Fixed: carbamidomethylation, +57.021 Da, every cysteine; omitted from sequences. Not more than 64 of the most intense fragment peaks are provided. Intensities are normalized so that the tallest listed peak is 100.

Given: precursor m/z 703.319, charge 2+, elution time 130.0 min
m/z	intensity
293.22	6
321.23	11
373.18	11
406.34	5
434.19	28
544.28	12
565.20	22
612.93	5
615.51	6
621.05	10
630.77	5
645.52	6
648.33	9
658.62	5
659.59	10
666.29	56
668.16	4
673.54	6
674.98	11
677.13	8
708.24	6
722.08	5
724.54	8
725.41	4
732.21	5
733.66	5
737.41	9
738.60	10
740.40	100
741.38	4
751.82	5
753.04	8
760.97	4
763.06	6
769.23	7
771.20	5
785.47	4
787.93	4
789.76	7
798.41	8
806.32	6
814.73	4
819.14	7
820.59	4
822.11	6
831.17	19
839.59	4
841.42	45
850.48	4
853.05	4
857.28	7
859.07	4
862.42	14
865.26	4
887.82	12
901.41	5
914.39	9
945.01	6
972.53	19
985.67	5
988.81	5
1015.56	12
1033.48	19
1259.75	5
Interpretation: (ac)-DYLMTPVGNPEGA [fairly high, 90%]
Formula: C61H92N14O22S
Calculated mass: 1404.6231 Da
Share of listed intensity explained: 55%
Cleavages seen: 6 of 12
Protein: Fructose-bisphosphate aldolase (fba1, P36580)
Protein positions: 308-320
Taxon: Schizosaccharomyces pombe
Residues the ladder does not order: D1-Y2, P6-V7, G8-N9, P10-A13
Marked peaks:
293.22	6	a2
321.23	11	b2
373.18	11	y4
406.34	5	a3
434.19	28	b3
544.28	12	y6
565.20	22	b4
612.93	5	?
615.51	6	?
621.05	10	?
630.77	5	?
645.52	6	?
648.33	9	b5-H2O
658.62	5	?
659.59	10	?
666.29	56	b5
668.16	4	?
673.54	6	?
674.98	11	?
677.13	8	?
708.24	6	?
722.08	5	?
724.54	8	?
725.41	4	?
732.21	5	?
733.66	5	?
737.41	9	?
738.60	10	?
740.40	100	y8
741.38	4	y8 isotope
751.82	5	?
753.04	8	?
760.97	4	?
763.06	6	?
769.23	7	?
771.20	5	?
785.47	4	?
787.93	4	?
789.76	7	?
798.41	8	?
806.32	6	?
814.73	4	?
819.14	7	?
820.59	4	?
822.11	6	?
831.17	19	?
839.59	4	?
841.42	45	y9
850.48	4	?
853.05	4	?
857.28	7	?
859.07	4	?
862.42	14	b7
865.26	4	?
887.82	12	?
901.41	5	b8-H2O
914.39	9	?
945.01	6	?
972.53	19	y10
985.67	5	?
988.81	5	?
1015.56	12	b9-H2O
1033.48	19	b9
1259.75	5	?

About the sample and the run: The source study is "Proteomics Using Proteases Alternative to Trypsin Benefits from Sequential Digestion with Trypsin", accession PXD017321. Sample source (organism): Schizosaccharomyces pombe OY26. The sample: strain: oy26; material: whole cell lysate; extract: in-gel digest with AspN. Protease: Asp-N. Note that the data were acquired on LTQ Orbitrap Elite with CID fragmentation. Expect fragment mass errors of up to 0.5 m/z.